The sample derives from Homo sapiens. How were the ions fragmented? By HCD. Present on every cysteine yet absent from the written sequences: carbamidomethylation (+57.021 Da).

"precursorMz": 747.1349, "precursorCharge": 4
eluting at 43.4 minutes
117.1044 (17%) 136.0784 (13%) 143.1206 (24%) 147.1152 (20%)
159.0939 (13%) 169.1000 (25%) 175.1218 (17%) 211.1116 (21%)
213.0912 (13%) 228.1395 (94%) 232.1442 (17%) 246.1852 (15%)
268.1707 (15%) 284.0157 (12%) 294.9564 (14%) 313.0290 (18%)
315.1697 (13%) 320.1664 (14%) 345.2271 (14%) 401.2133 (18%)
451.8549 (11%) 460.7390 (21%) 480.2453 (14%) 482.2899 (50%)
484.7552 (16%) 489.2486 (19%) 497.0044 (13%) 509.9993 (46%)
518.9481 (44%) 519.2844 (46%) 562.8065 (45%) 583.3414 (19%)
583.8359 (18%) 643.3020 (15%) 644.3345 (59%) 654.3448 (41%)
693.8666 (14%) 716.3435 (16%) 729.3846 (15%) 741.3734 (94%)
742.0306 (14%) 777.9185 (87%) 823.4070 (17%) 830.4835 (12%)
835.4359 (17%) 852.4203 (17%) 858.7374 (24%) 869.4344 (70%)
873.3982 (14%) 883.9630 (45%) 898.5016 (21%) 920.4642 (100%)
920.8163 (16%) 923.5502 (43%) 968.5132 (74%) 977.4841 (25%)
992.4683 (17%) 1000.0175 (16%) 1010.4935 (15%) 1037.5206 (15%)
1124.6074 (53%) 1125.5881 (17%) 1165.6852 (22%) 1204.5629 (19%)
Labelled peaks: immonium Y at 136.08, y1 at 175.12, y2 at 232.14, int(PAV) at 268.17, int(VQS) at 315.17, int(VYG) at 320.17, y3 at 345.23, y4 at 482.29, y9(2+) at 484.76, y15(3+) at 518.95, y15(3+) M+1 at 519.28, y11(2+) at 562.81, y12(2+) at 644.33, y6 at 654.34, y13(2+) at 693.87, y14(2+) at 729.38, y7 at 741.37, y15(2+) at 777.92, y16(2+) at 835.44, y8-17 at 852.42, y8 at 869.43, y17(2+) at 883.96, y9 at 968.51, y11 at 1124.61
Top candidate: FVVDKRVQSCPDPAVYGVVQSGDHIGR
Est. probability: 0.90
Competing matches: none found
Matched intensity: 50%; Bonds covered: 15 of 26; Protein: (E3-independent) E2 ubiquitin-conjugating enzyme (UBE2O, Q9C0C9); Neutral mass: 2984.510 Da